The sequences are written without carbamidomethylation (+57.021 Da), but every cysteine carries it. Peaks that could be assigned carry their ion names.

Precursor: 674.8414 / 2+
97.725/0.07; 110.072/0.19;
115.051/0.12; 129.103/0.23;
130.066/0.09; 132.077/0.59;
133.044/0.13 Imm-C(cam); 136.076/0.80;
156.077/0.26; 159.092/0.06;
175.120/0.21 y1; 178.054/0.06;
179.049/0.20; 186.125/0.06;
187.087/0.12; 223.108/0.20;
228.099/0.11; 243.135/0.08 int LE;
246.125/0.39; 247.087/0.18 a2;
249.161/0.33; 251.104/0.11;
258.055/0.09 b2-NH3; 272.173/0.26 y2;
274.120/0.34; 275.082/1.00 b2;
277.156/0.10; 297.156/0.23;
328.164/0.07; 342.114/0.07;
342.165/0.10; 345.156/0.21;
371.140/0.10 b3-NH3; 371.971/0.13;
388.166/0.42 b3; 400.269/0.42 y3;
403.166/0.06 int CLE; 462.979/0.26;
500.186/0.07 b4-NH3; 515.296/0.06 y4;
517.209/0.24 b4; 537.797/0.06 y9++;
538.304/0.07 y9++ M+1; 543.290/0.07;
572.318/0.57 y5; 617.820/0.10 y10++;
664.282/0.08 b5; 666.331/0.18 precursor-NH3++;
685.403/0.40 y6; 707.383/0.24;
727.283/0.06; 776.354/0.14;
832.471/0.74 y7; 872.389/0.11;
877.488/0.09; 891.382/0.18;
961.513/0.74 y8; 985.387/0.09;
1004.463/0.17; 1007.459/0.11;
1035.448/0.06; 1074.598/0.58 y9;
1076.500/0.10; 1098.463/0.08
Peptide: NCLEFLGDKPR (confidence 99%)
Molecular formula: C58H93N17O18S
Share of listed intensity explained: 49%
Bond coverage: 10 of 10
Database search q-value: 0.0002

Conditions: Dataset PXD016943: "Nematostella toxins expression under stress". The sample comes from Nematostella vectensis. The sample: material: whole polyps (3 females pooled); strain: North Carolina population; treatment: control (20 °C, normal conditions). Proteolytic enzyme: trypsin. MS/MS on Q Exactive, fragmentation by HCD.